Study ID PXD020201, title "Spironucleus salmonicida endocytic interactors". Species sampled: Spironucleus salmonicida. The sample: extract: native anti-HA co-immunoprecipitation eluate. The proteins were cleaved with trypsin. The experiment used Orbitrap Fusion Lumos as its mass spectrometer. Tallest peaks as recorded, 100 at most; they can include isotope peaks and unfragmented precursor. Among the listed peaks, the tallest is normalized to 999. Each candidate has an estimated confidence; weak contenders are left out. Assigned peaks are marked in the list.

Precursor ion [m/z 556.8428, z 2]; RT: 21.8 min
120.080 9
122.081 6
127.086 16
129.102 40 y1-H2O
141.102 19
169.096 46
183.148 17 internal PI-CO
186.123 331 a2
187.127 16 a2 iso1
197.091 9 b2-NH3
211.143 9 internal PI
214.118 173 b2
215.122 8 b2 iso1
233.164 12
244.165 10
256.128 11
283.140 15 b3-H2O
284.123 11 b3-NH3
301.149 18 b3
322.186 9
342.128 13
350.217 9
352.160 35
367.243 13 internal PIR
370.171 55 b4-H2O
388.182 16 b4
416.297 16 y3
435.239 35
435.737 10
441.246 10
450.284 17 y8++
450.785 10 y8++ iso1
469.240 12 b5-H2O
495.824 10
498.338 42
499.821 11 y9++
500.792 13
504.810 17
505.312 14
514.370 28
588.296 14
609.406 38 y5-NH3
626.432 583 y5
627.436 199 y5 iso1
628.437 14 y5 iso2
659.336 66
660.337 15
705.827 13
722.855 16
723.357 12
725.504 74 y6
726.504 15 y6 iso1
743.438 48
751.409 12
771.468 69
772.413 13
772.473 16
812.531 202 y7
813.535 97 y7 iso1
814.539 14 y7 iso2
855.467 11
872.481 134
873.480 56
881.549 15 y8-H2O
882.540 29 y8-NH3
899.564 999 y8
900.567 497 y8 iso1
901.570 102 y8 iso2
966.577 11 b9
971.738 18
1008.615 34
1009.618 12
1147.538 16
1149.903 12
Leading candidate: NVSSVPIRLK - confident, 99%
Modifications: none
Theoretical neutral mass: 1111.6713 Da
Precursor mass error: -0.3 ppm
Bonds covered: 7 of 9
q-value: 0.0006
Species: Spironucleus salmonicida
Residues the ladder does not order: P6-I7, R8-L9